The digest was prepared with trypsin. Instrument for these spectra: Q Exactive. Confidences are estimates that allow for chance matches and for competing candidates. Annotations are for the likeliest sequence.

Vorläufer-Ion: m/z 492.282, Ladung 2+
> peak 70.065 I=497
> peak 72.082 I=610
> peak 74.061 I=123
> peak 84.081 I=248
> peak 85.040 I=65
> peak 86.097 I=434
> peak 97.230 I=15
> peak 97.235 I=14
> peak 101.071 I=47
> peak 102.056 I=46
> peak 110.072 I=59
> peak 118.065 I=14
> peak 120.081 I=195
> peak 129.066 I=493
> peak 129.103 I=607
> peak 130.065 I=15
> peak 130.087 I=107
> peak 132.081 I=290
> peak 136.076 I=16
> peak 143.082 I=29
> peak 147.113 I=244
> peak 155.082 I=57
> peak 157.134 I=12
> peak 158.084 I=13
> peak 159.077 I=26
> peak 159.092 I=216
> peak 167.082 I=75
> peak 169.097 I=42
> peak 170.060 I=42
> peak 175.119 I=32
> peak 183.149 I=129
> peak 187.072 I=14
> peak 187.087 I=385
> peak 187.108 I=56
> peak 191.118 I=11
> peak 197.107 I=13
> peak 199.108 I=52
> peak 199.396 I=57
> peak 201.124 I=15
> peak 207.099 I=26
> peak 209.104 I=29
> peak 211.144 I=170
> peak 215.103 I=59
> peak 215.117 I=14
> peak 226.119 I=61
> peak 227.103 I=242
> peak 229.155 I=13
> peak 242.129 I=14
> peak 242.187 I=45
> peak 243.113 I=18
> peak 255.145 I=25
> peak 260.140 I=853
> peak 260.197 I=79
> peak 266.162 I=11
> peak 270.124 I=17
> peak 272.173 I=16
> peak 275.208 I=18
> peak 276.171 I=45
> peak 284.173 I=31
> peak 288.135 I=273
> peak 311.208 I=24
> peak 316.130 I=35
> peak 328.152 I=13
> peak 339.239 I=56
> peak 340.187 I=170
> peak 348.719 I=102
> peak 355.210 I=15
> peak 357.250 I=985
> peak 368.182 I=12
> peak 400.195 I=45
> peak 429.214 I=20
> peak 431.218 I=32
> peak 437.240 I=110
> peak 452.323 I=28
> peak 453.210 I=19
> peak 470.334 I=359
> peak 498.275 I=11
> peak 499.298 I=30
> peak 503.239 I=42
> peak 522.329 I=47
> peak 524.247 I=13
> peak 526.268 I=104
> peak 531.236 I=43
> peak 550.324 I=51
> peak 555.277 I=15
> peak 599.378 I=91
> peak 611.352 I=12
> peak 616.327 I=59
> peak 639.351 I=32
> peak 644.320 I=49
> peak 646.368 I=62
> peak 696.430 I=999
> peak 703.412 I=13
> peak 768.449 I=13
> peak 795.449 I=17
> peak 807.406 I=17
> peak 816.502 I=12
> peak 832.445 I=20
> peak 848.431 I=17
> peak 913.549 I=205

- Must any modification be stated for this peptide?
  No, there is none to report.

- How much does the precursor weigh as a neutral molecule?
  Result 982.549 Da; calc: (m/z − 1.00728) × 2.

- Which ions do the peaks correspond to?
  696.43	y6
357.25	y3
260.14	a2
129.10	y1-H2O
70.07	P immonium
86.10	L/I immonium
470.33	y4
288.14	b2
84.08	K-NH3 immonium
147.11	y1
227.10	internal-PE
159.09	W immonium
211.14	internal-LP
340.19	internal-PEL
183.15	internal-LP-CO
74.06	a1
437.24	internal-PELP
130.09	y1-NH3
526.27	internal-WPEL
348.72	y6++
599.38	y5
260.20	y2
339.24	y3-H2O
199.11	internal-PE-CO
550.32	internal-PELPL
102.06	E immonium
242.19	y2-H2O
452.32	y4-H2O
270.12	b2-H2O

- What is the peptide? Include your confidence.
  {"TWPELPLK": "99%"}
Likely also present: RENMLWFQVPR, 3+, precursor 492.59. Ions: y1 175.12, y2 272.17, b3 400.20, y4 499.30, b4 531.24, b5 644.32, y5 646.37, y6 832.45